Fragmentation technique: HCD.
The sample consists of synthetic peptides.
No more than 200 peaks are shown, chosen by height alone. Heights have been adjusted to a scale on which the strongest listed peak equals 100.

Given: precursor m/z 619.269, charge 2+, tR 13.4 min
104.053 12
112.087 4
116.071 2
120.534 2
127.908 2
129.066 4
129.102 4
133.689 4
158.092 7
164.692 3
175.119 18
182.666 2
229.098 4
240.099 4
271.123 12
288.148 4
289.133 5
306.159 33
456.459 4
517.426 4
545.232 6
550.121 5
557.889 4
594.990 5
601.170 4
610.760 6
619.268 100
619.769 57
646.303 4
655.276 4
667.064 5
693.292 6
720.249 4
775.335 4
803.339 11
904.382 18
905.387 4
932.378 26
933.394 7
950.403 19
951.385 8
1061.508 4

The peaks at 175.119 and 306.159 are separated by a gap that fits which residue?
The gap amounts to 131.040; the matching residue is methionine (M) at residue mass 131.040.

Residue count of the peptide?
The peptide has 9 residues.

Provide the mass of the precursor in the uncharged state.
1236.523 Da, the result of (m/z minus 1.00728) times 2.

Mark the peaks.
175.119 (y1), 306.159 (y2), 693.292 (y5), 950.403 (y7), 288.148 (b2), 803.339 (b6), 932.378 (b7), 158.092 (y1-NH3), 289.133 (y2-NH3), 545.232 (y8-NH3²⁺), 271.123 (b2-NH3), 904.382 (a7), 610.760 (precursor-NH3²⁺), 619.268 (precursor²⁺), 104.053 (imm(M)), 112.087 (imm(R-NH3)), 619.769 (precursor²⁺ iso1), 905.387 (a7 iso1)

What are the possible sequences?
{"MREQEEEMR": 0.99}